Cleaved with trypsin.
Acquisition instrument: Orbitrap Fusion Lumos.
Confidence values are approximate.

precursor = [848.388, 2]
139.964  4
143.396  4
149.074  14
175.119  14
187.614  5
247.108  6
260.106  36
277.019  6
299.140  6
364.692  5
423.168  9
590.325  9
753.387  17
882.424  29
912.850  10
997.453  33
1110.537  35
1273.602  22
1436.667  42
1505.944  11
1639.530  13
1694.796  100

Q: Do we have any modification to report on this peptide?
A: No, none.

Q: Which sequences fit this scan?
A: MQYYLDEYNTLSR
Probability: 0.99

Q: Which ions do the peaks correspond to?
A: 175.119 [y1], 590.325 [y5], 753.387 [y6], 882.424 [y7], 997.453 [y8], 1110.537 [y9], 1273.602 [y10], 1436.667 [y11], 260.106 [b2], 423.168 [b3]